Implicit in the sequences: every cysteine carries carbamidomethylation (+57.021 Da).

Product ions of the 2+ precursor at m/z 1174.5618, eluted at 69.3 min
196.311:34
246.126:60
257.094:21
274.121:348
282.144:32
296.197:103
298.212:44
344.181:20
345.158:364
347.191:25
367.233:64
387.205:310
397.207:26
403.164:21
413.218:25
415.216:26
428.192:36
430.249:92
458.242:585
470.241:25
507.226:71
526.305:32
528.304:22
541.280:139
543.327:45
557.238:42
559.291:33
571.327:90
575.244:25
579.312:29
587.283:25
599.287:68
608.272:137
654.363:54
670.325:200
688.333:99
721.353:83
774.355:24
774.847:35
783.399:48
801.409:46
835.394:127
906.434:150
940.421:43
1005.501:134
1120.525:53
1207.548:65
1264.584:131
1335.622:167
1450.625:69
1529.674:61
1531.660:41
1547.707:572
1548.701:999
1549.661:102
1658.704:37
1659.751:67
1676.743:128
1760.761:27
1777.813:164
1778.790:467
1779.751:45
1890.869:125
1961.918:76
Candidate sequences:
- ICLAITEPDAGSDVANLTCEAK 99%
Modifications: only the fixed ones
Theoretical neutral mass: 2347.1036 Da
Error: +2.3 ppm
Share of listed intensity explained: 74%
Backbone bonds with an ion: 18 of 21
Source protein: Cytochrome b5 heme-binding domain-containing protein (SMACR_08743, A0A8S9A0V0)
Location: 257-278
Species: Sordaria macrospora
Observed mass: 2347.109 Da
Order not shown by the fragments: I1-C2, E20-K22
Interpreted peaks:
y3 +EAK: 347.191
y4 +C: 507.226
y5 +T: 608.272
y6 +L: 721.353
y7 +N: 835.394
y8 +A: 906.434
y9 +V: 1005.501
y10 +D: 1120.525
y11 +S: 1207.548
y12 +G: 1264.584
y13 +A: 1335.622
y14 +D: 1450.625
y15 +P: 1547.707
y15(2+): 774.355
y16 +E: 1676.743
y17 +T: 1777.813
y18 +I: 1890.869
y19 +A: 1961.918
b2 +IC: 274.121
b3 +L: 387.205
b4 +A: 458.242
b5 +I: 571.327
b7 +TE: 801.409
y15-H2O: 1529.674
y16-H2O: 1658.704
y17-NH3: 1760.761
b6-H2O: 654.363
b7-H2O: 783.399
a2: 246.126
a4: 430.249
int LAI: 298.212
int ITE: 344.181
int CLA: 345.158
int AITE: 415.216
y15 13C: 1548.701

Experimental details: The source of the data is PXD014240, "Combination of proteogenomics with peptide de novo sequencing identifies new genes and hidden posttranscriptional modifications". In terms of species, the sample is from Sordaria macrospora. Experimental condition: strain: R19027 (wild type); genotype: wild type; genome: PRJNA391581; material: mycelium; time: 7 days; medium: BMM liquid medium; method: trypsin digestion, pH 8. The digestion used trypsin.